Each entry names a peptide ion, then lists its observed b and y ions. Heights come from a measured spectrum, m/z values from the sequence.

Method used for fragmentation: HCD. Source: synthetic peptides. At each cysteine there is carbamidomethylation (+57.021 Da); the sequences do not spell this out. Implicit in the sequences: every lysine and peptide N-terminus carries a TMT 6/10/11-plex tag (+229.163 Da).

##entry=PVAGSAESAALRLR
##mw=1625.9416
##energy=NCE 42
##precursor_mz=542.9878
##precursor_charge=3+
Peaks
pico 175.119 intens. 100 (y1) | pico 222.656 intens. 4 (y3++) | pico 279.198 intens. 7 (y4++) | pico 288.203 intens. 29 (y2) | pico 314.716 intens. 10 (y5++) | pico 327.223 intens. 3 (b1) | pico 350.235 intens. 10 (y6++) | pico 393.751 intens. 64 (y7++) |
pico 426.291 intens. 71 (b2) | pico 444.304 intens. 9 (y3) | pico 458.272 intens. 9 (y8++) | pico 493.791 intens. 7 (y9++) | pico 497.328 intens. 43 (b3) | pico 537.307 intens. 15 (y10++) | pico 554.350 intens. 64 (b4) | pico 557.388 intens. 6 (y4) |
pico 565.817 intens. 13 (y11++) | pico 601.336 intens. 34 (y12++) | pico 628.425 intens. 14 (y5) | pico 641.382 intens. 94 (b5) | pico 650.870 intens. 14 (y13++) | pico 670.380 intens. 16 (b12++) | pico 712.419 intens. 52 (b6) | pico 786.494 intens. 19 (y7) |
pico 841.462 intens. 25 (b7) | pico 915.537 intens. 7 (y8) | pico 928.494 intens. 8 (b8) | pico 986.574 intens. 5 (y9) | pico 999.531 intens. 4 (b9) | pico 1073.606 intens. 5 (y10) | pico 1130.628 intens. 9 (y11) | pico 1183.652 intens. 4 (b11) |
pico 1201.665 intens. 14 (y12) | pico 1300.733 intens. 4 (y13)
END

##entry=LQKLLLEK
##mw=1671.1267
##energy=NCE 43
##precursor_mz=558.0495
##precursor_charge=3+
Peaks
pico 343.254 intens. 74 (b1) | pico 376.276 intens. 100 (y1) | pico 414.789 intens. 67 (b3++) | pico 471.313 intens. 99 (b2) | pico 505.318 intens. 59 (y2) | pico 527.873 intens. 35 (b5++) | pico 584.415 intens. 18 (b6++) | pico 601.418 intens. 12 (y6++) |
pico 618.402 intens. 63 (y3) | pico 648.936 intens. 8 (b7++) | pico 665.447 intens. 11 (y7++) | pico 731.486 intens. 49 (y4) | pico 828.571 intens. 15 (b3) | pico 844.570 intens. 30 (y5) | pico 941.655 intens. 11 (b4) | pico 1054.739 intens. 5 (b5) |
pico 1201.828 intens. 4 (y6)
END

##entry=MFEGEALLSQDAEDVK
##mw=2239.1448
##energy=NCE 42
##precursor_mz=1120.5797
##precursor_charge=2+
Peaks
pico 361.211 intens. 100 (b1) | pico 376.276 intens. 79 (y1) | pico 475.344 intens. 91 (y2) | pico 508.279 intens. 41 (b2) | pico 590.371 intens. 18 (y3) | pico 637.322 intens. 38 (b3) | pico 694.343 intens. 22 (b4) | pico 719.414 intens. 7 (y4) |
pico 790.451 intens. 18 (y5) | pico 823.386 intens. 73 (b5) | pico 894.423 intens. 55 (b6) | pico 905.478 intens. 4 (y6) | pico 1007.507 intens. 25 (b7) | pico 1033.536 intens. 2 (y7) | pico 1120.568 intens. 13 (y8) | pico 1207.623 intens. 2 (b9) |
pico 1233.652 intens. 3 (y9) | pico 1346.736 intens. 1 (y10) | pico 1450.708 intens. 1 (b11)
END

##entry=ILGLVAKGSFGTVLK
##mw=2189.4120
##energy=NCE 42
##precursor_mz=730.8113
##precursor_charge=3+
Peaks
pico 343.254 intens. 100 (b1) | pico 376.276 intens. 90 (y1) | pico 456.338 intens. 30 (b2) | pico 489.360 intens. 31 (y2) | pico 513.360 intens. 32 (b3) | pico 577.407 intens. 8 (b7++) | pico 588.428 intens. 11 (y3) | pico 605.918 intens. 7 (b8++) |
pico 626.444 intens. 28 (b4) | pico 649.434 intens. 8 (b9++) | pico 697.942 intens. 9 (y9++) | pico 725.512 intens. 27 (b5) | pico 733.461 intens. 12 (y10++) | pico 746.497 intens. 23 (y5) | pico 782.995 intens. 10 (y11++) | pico 796.549 intens. 11 (b6) |
pico 802.003 intens. 14 (b12++) | pico 851.537 intens. 11 (b13++) | pico 868.048 intens. 20 (y13++) | pico 924.590 intens. 25 (y14++) | pico 1037.619 intens. 19 (y8)
END

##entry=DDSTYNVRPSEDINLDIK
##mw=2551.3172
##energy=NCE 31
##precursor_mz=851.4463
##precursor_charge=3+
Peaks
pico 345.197 intens. 11 (b1) | pico 376.276 intens. 24 (y1) | pico 460.224 intens. 26 (b2) | pico 489.360 intens. 69 (y2) | pico 547.256 intens. 3 (b3) | pico 590.793 intens. 29 (b8++) | pico 604.387 intens. 12 (y3) | pico 648.304 intens. 6 (b4) |
pico 686.880 intens. 3 (y10++) | pico 717.471 intens. 5 (y4) | pico 747.357 intens. 9 (b11++) | pico 764.930 intens. 2 (y11++) | pico 804.871 intens. 81 (b12++) | pico 811.367 intens. 7 (b5) | pico 831.514 intens. 10 (y5) | pico 861.413 intens. 5 (b13++) |
pico 871.486 intens. 2 (y13++) | pico 918.434 intens. 9 (b14++) | pico 925.410 intens. 11 (b6) | pico 944.598 intens. 37 (y6) | pico 953.018 intens. 3 (y14++) | pico 974.976 intens. 6 (b15++) | pico 1003.541 intens. 3 (y15++) | pico 1024.479 intens. 9 (b7) |
pico 1032.490 intens. 100 (b16++) | pico 1047.057 intens. 32 (y16++) | pico 1059.625 intens. 7 (y7) | pico 1089.032 intens. 10 (b17++) | pico 1104.571 intens. 11 (y17++) | pico 1180.580 intens. 4 (b8) | pico 1275.699 intens. 3 (y9) | pico 1372.752 intens. 20 (y10) |
pico 1608.734 intens. 2 (b12)
END